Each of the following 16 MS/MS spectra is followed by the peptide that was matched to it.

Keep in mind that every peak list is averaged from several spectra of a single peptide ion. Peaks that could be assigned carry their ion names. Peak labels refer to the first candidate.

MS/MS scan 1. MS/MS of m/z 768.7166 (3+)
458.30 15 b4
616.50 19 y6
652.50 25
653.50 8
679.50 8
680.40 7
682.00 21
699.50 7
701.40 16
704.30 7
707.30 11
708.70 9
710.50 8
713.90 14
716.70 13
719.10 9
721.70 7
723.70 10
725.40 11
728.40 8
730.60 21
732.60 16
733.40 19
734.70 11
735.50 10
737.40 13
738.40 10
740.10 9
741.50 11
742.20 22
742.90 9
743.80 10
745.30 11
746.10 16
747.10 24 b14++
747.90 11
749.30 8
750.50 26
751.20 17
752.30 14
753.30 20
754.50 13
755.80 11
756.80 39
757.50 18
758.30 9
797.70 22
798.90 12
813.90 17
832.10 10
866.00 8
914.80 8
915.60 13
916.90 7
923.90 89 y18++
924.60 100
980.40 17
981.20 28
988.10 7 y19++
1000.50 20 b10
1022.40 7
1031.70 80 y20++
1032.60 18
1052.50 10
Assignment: LESQPETGTGHPEEPVLTGTPK
Confidence: 90%
Modifications: none
Calculated monoisotopic mass: 2303.1281 Da

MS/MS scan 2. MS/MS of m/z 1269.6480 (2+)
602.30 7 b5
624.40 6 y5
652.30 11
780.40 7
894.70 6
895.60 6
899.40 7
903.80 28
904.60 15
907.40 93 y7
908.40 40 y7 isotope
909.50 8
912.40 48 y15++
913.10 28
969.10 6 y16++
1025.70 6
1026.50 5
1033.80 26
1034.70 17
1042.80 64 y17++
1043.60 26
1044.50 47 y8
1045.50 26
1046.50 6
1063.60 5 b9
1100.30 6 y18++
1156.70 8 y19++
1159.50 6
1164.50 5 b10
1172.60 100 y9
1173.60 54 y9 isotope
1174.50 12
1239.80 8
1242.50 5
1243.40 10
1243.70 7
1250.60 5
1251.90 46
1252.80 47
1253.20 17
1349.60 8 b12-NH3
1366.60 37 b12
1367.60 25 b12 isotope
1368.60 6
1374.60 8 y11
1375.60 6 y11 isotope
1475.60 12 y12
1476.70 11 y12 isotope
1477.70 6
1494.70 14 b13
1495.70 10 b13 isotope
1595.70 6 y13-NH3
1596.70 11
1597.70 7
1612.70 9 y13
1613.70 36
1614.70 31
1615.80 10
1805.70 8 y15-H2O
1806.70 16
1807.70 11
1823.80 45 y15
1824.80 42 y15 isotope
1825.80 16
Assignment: LIIDFIPNHTSDKHPWFQSSR
Confidence: 99%
Modifications: none
Calculated monoisotopic mass: 2537.2815 Da

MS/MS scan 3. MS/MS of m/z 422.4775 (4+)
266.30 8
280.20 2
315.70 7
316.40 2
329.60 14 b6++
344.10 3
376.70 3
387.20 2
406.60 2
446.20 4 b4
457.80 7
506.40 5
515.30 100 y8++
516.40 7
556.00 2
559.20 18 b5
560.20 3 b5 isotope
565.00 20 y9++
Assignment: LGQM(+15.99)IVDYEHPLKK
Confidence: 90%
Modifications: oxidation on M4
Calculated monoisotopic mass: 1685.8811 Da

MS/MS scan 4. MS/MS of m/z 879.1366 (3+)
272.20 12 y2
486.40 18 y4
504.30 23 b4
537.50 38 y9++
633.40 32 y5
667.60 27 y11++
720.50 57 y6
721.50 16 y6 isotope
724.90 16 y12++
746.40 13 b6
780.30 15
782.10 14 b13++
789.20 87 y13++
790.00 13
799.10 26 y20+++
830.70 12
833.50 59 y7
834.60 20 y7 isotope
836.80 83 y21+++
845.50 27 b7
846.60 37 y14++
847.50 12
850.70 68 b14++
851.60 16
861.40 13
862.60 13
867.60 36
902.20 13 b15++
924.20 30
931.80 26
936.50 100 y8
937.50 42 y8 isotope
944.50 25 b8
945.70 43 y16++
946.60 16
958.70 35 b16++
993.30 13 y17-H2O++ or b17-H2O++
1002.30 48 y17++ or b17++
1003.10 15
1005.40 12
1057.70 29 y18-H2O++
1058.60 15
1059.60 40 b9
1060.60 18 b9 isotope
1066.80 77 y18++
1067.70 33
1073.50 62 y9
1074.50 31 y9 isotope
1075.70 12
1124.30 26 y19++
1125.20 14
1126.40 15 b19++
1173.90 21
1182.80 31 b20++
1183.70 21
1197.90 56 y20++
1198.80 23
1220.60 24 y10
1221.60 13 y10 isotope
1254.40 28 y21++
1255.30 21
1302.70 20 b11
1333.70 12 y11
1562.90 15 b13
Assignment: KLFDELVVDKDLFHCLSFTIPR
Confidence: 99%
Modifications: none
Calculated monoisotopic mass: 2634.3880 Da

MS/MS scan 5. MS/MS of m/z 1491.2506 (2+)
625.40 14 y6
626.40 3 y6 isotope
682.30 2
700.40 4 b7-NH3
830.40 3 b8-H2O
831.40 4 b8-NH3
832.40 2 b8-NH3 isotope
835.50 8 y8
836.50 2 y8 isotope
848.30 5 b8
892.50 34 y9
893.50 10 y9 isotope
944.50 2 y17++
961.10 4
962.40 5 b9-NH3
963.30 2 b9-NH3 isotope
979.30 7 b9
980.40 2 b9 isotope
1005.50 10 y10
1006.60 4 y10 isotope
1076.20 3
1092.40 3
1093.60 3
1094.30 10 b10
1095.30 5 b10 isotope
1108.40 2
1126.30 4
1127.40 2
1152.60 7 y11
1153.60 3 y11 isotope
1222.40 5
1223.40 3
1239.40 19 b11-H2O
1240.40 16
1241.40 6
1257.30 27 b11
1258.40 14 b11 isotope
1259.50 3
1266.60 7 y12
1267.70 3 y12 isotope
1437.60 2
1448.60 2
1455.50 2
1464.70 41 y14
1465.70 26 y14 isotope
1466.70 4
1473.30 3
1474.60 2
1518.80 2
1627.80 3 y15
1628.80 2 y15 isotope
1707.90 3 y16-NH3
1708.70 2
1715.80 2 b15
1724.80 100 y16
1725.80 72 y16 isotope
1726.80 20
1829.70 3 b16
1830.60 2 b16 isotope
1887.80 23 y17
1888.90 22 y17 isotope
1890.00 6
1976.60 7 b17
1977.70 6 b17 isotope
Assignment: NAFTVLAMMDYPYPTNFLGPLPANPVK
Confidence: 90%
Modifications: none
Calculated monoisotopic mass: 2980.4867 Da

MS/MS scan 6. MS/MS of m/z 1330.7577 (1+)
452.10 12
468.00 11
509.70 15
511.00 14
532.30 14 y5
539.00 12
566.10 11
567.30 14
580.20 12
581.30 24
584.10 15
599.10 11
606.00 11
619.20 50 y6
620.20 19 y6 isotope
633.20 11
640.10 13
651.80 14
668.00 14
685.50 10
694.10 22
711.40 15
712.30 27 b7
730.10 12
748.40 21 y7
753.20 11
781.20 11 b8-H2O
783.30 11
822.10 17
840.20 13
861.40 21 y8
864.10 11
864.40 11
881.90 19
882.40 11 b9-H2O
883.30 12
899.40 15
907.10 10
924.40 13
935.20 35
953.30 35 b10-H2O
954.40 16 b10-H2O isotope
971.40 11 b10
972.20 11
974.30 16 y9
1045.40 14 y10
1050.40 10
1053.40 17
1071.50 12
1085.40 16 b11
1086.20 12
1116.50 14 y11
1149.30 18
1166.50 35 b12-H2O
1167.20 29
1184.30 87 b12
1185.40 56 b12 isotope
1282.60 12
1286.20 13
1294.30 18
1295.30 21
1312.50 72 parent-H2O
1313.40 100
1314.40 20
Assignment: LTAALLESTANVK
Confidence: 99%
Modifications: none
Calculated monoisotopic mass: 1329.7504 Da

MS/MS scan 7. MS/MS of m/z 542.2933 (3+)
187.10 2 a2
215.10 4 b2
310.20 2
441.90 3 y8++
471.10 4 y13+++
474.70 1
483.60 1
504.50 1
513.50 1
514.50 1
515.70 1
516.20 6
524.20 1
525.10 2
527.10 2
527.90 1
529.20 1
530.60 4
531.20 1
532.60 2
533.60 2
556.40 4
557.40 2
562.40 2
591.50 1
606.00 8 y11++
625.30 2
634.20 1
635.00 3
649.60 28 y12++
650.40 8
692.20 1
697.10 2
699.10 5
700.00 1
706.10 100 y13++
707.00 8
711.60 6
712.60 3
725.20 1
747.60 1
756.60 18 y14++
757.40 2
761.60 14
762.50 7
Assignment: ITISVNDGHNVQVTK
Confidence: 90%
Modifications: none
Calculated monoisotopic mass: 1623.8580 Da

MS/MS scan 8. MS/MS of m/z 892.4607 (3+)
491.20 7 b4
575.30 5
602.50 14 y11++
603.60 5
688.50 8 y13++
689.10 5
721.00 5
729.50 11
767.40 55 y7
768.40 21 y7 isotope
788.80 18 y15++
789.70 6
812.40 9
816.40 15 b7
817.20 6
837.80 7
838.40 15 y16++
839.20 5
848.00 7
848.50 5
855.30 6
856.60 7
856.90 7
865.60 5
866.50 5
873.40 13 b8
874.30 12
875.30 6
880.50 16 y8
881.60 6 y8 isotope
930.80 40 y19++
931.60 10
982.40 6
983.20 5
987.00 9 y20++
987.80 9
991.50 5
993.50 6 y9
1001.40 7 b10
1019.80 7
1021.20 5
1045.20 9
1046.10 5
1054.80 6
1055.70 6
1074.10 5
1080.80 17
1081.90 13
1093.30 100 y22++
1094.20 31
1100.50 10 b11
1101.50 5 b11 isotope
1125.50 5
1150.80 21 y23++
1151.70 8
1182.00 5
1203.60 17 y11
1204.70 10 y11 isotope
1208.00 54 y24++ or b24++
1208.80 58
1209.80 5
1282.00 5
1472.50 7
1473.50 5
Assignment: LFDDPDLGGAVSLGDPLLLPAAHESR
Confidence: 99%
Modifications: none
Calculated monoisotopic mass: 2674.3602 Da

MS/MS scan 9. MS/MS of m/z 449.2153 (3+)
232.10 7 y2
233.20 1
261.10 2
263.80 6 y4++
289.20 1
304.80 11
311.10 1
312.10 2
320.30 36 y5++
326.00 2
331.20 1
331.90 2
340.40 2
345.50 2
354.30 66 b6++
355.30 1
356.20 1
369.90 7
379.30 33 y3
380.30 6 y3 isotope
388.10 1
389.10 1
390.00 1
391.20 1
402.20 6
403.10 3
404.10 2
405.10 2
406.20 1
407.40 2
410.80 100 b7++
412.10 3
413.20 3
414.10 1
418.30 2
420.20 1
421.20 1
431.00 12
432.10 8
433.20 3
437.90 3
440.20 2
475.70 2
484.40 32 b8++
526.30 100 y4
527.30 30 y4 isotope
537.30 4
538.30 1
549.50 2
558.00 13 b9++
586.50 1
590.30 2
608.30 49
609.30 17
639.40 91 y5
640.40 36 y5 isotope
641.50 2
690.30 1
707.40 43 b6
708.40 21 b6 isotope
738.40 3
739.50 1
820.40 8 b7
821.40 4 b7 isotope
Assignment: LLM(+15.99)DM(+15.99)ALFM(+15.99)GR
Confidence: 98%
Modifications: oxidation on M3, oxidation on M5 and oxidation on M9
Calculated monoisotopic mass: 1344.6240 Da

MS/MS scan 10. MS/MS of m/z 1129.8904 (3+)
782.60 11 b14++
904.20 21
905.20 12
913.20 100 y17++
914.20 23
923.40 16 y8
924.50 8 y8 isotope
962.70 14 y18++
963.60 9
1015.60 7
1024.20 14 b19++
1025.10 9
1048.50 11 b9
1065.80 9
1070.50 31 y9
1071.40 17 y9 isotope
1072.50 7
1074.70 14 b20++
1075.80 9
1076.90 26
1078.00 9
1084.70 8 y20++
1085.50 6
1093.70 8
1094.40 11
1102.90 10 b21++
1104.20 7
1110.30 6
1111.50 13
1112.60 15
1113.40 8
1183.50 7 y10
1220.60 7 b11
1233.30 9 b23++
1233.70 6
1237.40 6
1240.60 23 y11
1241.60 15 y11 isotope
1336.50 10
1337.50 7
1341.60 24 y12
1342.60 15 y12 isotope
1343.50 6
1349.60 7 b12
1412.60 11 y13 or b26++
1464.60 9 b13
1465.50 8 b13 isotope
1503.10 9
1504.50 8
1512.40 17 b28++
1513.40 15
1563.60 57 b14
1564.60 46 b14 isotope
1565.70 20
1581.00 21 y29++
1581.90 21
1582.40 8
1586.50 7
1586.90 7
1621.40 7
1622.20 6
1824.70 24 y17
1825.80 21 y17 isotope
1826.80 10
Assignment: KVPGFVC(+57.02)FLTAEDVPNSNATGLFNDETVFAK
Confidence: 90%
Modifications: carbamidomethylation on C7
Calculated monoisotopic mass: 3386.6493 Da

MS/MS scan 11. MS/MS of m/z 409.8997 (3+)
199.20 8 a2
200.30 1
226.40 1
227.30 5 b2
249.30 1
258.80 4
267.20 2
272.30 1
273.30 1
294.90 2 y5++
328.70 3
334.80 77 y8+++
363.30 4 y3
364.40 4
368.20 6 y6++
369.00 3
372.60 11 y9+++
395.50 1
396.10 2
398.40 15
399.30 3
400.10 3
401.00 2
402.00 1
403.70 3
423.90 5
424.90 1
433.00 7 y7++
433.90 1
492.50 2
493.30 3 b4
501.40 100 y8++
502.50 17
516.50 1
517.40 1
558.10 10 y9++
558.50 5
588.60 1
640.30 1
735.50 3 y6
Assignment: LLHEFPKSTR
Confidence: 99%
Modifications: none
Calculated monoisotopic mass: 1226.6772 Da

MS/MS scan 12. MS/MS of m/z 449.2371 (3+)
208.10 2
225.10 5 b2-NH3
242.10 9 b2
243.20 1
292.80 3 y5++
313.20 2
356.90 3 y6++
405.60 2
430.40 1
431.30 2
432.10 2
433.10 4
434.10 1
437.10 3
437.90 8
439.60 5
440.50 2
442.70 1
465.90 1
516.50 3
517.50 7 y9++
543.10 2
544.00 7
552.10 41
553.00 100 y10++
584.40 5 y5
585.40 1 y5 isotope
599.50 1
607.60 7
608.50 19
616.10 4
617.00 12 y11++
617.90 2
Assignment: LQACCDKPVLQK
Confidence: 99%
Modifications: none
Calculated monoisotopic mass: 1344.6894 Da

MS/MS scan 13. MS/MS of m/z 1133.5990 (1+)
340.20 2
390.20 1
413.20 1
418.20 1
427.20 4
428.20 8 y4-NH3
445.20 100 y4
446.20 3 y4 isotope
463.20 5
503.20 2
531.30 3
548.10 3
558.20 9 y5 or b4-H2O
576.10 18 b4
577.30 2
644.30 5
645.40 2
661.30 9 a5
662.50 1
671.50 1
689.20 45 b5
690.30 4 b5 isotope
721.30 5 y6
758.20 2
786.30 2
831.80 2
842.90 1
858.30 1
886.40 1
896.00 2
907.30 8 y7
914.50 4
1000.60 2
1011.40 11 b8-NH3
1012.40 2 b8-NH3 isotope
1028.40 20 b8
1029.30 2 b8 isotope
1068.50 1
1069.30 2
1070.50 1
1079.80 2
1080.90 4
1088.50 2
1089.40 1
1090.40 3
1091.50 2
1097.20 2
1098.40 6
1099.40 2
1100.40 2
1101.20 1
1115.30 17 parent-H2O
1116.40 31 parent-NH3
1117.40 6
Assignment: ILWYIPQNS
Confidence: 99%
Modifications: none
Calculated monoisotopic mass: 1132.5917 Da

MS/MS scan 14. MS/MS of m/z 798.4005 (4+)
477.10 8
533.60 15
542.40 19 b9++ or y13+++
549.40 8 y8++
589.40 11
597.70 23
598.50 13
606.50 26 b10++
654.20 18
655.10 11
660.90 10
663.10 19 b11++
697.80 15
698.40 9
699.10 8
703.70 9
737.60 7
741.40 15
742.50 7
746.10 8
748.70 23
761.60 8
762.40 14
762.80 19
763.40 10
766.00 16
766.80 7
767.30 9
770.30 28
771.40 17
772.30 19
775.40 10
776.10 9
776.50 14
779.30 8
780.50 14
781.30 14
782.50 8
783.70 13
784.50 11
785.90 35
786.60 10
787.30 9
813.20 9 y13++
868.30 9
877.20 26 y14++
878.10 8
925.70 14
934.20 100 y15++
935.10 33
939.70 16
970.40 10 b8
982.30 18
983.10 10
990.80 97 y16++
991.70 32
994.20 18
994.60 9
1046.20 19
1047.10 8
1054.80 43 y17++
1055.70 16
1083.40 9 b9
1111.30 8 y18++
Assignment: NPYSHQENLQLNQEVEAVREELLYFK
Confidence: 99%
Modifications: none
Calculated monoisotopic mass: 3189.5731 Da

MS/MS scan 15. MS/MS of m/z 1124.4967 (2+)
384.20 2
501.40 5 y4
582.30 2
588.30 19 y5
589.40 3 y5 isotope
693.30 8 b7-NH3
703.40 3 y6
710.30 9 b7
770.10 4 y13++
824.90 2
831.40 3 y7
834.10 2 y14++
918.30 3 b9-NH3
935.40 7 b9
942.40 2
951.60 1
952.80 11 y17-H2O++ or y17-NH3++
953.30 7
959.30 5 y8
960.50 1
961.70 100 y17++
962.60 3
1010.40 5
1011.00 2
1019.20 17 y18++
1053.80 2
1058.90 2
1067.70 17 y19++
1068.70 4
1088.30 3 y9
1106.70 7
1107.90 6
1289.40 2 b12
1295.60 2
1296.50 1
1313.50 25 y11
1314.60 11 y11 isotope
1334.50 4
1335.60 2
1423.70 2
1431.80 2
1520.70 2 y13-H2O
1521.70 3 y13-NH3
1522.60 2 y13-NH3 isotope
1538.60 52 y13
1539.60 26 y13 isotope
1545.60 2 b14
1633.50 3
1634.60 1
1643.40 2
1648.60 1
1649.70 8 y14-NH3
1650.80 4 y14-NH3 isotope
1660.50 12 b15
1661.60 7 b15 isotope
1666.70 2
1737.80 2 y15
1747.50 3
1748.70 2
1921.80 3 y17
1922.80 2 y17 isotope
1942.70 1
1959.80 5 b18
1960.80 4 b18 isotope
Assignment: NPDPSAQPQPQEQQDSPDNR
Confidence: 99%
Modifications: none
Calculated monoisotopic mass: 2246.9788 Da

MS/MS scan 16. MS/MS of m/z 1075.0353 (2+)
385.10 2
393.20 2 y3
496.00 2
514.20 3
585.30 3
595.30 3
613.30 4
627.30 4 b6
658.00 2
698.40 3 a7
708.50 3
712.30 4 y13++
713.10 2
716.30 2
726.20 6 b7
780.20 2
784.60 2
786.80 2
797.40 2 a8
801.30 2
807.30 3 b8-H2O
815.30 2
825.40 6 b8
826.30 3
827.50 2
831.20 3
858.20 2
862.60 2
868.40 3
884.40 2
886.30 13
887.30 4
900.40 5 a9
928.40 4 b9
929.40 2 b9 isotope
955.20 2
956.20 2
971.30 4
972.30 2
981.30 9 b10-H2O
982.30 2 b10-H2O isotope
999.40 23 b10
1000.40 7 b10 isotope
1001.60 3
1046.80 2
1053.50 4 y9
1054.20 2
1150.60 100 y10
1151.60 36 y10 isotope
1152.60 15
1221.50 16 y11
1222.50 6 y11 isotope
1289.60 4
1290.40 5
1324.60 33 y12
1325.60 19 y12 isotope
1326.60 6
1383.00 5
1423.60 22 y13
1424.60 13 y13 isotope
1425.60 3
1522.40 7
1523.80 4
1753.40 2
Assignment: LPADTEVVCAPPTAYIDFAR
Confidence: 99%
Modifications: none
Calculated monoisotopic mass: 2148.0561 Da

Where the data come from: The sample was sourced from Rattus norvegicus. Dissociation method: CID. Expect fragment mass errors of up to 0.5 m/z.